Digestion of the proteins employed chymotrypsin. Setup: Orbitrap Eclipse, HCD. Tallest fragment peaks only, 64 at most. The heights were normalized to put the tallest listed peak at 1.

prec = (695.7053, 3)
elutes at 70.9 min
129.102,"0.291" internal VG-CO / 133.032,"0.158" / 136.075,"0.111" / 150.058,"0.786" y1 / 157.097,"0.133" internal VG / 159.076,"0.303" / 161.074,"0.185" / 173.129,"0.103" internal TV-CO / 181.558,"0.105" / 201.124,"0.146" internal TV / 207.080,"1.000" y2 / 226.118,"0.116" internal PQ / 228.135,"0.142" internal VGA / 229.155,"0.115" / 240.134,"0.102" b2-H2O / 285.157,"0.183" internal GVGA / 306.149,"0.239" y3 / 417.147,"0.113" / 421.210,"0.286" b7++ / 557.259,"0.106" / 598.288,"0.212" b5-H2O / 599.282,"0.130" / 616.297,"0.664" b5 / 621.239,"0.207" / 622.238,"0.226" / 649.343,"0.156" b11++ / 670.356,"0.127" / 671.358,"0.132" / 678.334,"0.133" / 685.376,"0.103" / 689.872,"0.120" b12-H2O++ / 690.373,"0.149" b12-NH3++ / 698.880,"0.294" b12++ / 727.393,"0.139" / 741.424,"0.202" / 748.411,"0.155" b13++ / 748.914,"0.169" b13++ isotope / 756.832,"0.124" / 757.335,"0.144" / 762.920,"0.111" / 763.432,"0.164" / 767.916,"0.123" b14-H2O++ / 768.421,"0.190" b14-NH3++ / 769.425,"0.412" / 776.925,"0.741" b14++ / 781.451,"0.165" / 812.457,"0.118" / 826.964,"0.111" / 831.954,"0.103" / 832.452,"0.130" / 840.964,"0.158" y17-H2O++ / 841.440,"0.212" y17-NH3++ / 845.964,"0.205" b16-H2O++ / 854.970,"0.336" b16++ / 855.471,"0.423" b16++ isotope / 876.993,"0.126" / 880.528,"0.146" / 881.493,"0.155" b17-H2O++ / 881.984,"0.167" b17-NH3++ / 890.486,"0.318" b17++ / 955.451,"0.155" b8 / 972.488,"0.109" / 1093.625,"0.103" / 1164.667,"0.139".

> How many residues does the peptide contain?
Length: 20 residues.

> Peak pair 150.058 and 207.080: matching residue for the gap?
Taking the difference yields 57.022, in agreement with glycine (G), residue mass 57.021.

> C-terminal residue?
Methionine, M.

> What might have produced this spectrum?
* KEEQTPQNKITVVGVGAVGM - high, 99%

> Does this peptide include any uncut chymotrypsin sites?
No site was missed.